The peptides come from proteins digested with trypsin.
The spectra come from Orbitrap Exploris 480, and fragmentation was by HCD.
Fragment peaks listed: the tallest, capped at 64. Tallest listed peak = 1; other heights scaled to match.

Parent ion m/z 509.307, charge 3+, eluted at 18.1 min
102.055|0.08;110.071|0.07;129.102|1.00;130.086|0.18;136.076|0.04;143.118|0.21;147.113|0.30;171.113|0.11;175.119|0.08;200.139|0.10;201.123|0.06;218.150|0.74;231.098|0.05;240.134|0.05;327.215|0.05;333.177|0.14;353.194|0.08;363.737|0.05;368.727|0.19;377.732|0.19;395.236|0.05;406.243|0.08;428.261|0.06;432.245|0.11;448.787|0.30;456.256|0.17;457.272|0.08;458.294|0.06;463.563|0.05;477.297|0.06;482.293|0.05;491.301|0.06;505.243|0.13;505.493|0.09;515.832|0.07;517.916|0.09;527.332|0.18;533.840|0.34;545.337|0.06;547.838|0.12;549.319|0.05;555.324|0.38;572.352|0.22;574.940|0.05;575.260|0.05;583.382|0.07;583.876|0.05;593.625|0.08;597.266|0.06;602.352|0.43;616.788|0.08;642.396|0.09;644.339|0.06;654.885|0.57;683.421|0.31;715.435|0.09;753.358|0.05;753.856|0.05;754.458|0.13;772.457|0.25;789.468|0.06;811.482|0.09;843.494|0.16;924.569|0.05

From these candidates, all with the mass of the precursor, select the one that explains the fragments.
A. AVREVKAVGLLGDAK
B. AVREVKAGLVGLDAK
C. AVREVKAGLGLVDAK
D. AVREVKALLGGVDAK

C fits best. The b and y ion matches total 13 for A, 18 for B, 21 for C and 15 for D.

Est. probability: 99%
Labelled peaks: imm(E) 102.055, y1-H2O 129.102, y1-NH3 130.086, a2 143.118, y1 147.113, b2 171.113, y2-H2O 200.139, y2-NH3 201.123, y2 218.150, b3 327.215, y3 333.177, b7-H2O^2 368.727, b7^2 377.732, b8^2 406.243, a4 428.261, y4 432.245, b4 456.256, y10-H2O^2 477.297, b10-H2O^2 482.293, b10^2 491.301, a5 527.332, b11^2 547.838, b5 555.324, y6 602.352, b13^2 654.885, b6 683.421, y7 715.435, b7 754.458, y8 772.457, b8 811.482, y9 843.494, b9 924.569